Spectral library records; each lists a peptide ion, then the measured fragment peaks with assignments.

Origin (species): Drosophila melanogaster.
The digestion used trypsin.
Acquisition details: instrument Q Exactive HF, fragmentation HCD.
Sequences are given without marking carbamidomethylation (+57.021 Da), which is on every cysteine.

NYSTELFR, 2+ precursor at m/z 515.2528
752.392	100 (y6)
250.118	99 (a2)
136.076	78 (Y immonium)
665.359	35 (y5)
88.040	25
435.270	25 (y3)
233.092	24
175.119	23 (y1)
146.059	19
278.114	18 (b2)
925.440	14
261.087	14 (b2-NH3)
564.313	11 (y4)
305.161	10 (y2-NH3)
322.186	10 (y2)
302.759	9
191.081	7
85.040	7
87.056	6 (a1)
716.371	6
734.381	4 (y6-H2O)
120.081	3 (F immonium)
318.130	3 (STE internal)
223.107	3
274.383	3
83.597	3
188.070	3
759.156	3
126.303	3
250.093	2
225.050	2
331.096	2
168.757	2
489.224	2
498.728	2
115.050	2
404.705	2
231.097	2 (TE internal)
84.045	2 (E-H2O immonium)
431.215	2 (STEL internal)
915.459	2 (y7)
718.371	2
107.050	2
73.468	2
154.326	2
126.314	2
76.769	2
243.134	2 (EL internal)
158.093	2 (y1-NH3)
161.278	1
Match probability: 99%

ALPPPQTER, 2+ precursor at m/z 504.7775
412.717	100 (y7++)
364.190	98 (y6++)
173.129	70
70.066	50 (P immonium)
86.097	43 (L/I immonium)
630.321	43 (y5)
244.166	38
218.581	38
157.134	32 (a2)
727.374	31 (y6)
824.427	25 (y7)
315.664	25 (y5++)
807.374	23
179.064	17
126.055	17
251.150	16
175.119	13 (y1)
98.061	10
603.306	10
201.124	10
110.072	10
185.129	9 (b2)
205.064	9
129.102	9
147.113	9
246.181	8
166.061	8
418.997	8
195.113	8 (PP internal)
300.062	7
299.062	7
234.124	6
74.061	6 (T immonium)
84.082	6
72.081	5
187.143	5
130.087	4
105.066	4
167.055	4
223.155	3
246.126	3
391.233	3
218.607	3
159.113	3
364.242	3
478.238	3
760.360	3
416.037	3
120.081	3
283.128	3
495.242	3
149.044	3
233.165	3
136.076	3
576.274	3
87.056	3
70.062	2
215.141	2
167.118	2 (b2-H2O)
226.156	2
73.048	2
476.268	2
126.205	2
405.212	2 (y3)
591.299	2
274.236	2
226.117	2 (PQ internal)
346.125	2
417.030	2
431.632	2
710.354	2 (y6-NH3)
91.058	2
302.768	2
292.096	2
562.194	2
350.696	2
338.266	2
716.396	2
375.225	2
450.248	2
182.082	2
70.829	2
377.187	2
119.579	2
579.275	2
119.692	1
126.215	1
402.037	1
99.254	1
398.261	1
227.027	1
115.087	1
80.769	1
119.682	1
Match probability: 95%

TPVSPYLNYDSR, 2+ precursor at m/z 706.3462
1027.485	100 (y8)
1114.519	70 (y9)
262.151	52 (y2)
199.108	31 (b2)
171.113	28 (a2)
1213.587	24 (y10)
298.177	23 (b3)
385.208	19 (b4)
169.134	18 (PV-CO internal)
930.432	16 (y7)
767.368	16 (y6)
280.165	15 (b3-H2O)
654.285	15 (y5)
284.161	15 (PVS internal)
197.129	14 (PV internal)
367.197	13 (b4-H2O)
514.248	9 (y8++)
175.119	7 (y1)
261.122	6 (PY internal)
788.409	6
233.129	6 (PY-CO internal)
136.077	5 (Y immonium)
557.766	5 (y9++)
285.134	5
187.108	5 (VS internal)
236.140	5
964.501	5
540.242	5 (y4)
266.149	5 (PVS-H2O internal)
768.381	5
1128.624	4
1096.503	4 (y9-H2O)
478.277	4
110.072	4
377.179	4 (y3)
201.124	4
229.119	3
114.161	3
1010.460	3 (y8-NH3)
357.215	3 (a4)
766.347	3
268.129	3
147.113	3
157.097	3 (SP-CO internal)
185.093	3 (SP internal)
341.219	3
123.831	3
129.103	3
348.156	2 (SPY internal)
153.102	2
656.321	2 (y11++ isotope)
114.170	2
155.082	2
655.820	2 (y11++)
637.259	2 (y5-NH3)
1310.644	2 (y11)
602.294	2
245.123	2 (y2-NH3)
120.081	1
349.189	1
234.161	1
158.092	1 (y1-NH3)
697.838	1 (p-NH3++)
1084.496	1
1009.472	1 (y8-H2O)
171.150	1
633.343	1
474.304	1
228.135	1 (LN internal)
688.339	1
302.773	1
159.113	1 (VS-CO internal)
130.087	1
810.463	1
464.257	1
342.153	1
257.139	1
682.379	1
Match probability: 99%

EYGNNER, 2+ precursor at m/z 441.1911
86.097	100
247.108	87
133.076	58
136.076	49 (Y immonium)
589.269	44 (y5)
215.139	39
219.887	36
265.118	29 (a2)
175.119	28 (y1)
418.204	21 (y3)
72.082	21
166.087	21
243.134	19
572.242	19 (y5-NH3)
102.056	15 (a1)
275.103	15 (b2-H2O)
574.285	15
84.045	15 (E-H2O immonium)
638.281	14
304.162	13 (y2)
129.103	13
234.144	11
243.095	11
70.066	9
200.103	9
147.113	9
219.913	9
424.180	9
532.248	9 (y4)
172.072	8
127.051	5
202.087	5
84.082	5
555.217	4
286.152	4 (y2-H2O)
567.247	4
183.077	4
247.136	4
110.072	4
130.087	4
89.072	4
107.049	3
349.173	3
633.283	3
158.093	3 (y1-NH3)
197.091	3
69.071	3
153.066	3
197.128	3
69.929	3
498.192	3
411.165	3
154.252	3
554.233	2
767.331	2
126.186	2
300.922	2
703.322	2
61.664	2
87.056	2 (N immonium)
274.217	2
74.061	2
182.094	2
256.030	2
216.139	2
91.922	2
151.315	2
119.755	2
167.922	2
126.145	2
Match probability: 98%